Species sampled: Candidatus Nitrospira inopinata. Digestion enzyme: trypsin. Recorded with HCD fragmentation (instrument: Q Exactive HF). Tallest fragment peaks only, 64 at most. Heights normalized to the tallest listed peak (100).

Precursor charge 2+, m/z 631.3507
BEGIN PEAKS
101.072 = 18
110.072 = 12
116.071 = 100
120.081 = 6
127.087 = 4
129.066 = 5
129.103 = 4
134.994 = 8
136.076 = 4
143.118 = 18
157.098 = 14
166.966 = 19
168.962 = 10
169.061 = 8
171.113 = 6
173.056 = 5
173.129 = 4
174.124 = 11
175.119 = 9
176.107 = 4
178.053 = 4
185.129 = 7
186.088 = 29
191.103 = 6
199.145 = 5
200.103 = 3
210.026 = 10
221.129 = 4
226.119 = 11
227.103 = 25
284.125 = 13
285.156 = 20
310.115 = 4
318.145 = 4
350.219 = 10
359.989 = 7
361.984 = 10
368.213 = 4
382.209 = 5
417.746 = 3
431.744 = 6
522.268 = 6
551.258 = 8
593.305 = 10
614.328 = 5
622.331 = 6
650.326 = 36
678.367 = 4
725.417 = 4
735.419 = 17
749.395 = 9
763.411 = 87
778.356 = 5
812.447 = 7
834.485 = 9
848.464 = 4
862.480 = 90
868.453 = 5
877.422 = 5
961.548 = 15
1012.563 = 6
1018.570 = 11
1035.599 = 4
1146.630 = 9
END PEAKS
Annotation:
116.07	y1 +P
350.22	b3 +LVH
522.27	b5 +GD
593.31	b6 +A
650.33	b7 +G
763.41	b8 +L
382.21	b8(2+)
862.48	b9 +V
431.74	b9(2+)
961.55	b10 +V
1018.57	b11 +G
1146.63	b12 +Q
226.12	y2-H2O
227.10	y2-NH3
284.13	y3-NH3
622.33	a7
735.42	a8
834.49	a9
129.07	int(AG)
129.10	int(VG-CO)
143.12	int(GL-CO)
157.10	int(VG)
171.11	int(GL)
173.06	int(GD)
186.09	int(GQ)
199.15	int(VV)
285.16	int(VGQ)
310.12	int(HGD)
101.07	imm(Q)
110.07	imm(H)
Plausible peptides: {"LVHGDAGLVVGQP": "almost certain"}
Mods: none | Calculated monoisotopic mass: 1260.6826 Da | Share of listed intensity explained: 74% | Backbone bonds with an ion: 9 of 12 | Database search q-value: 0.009 | Residues whose order the peaks leave open: L1-H3, G4-D5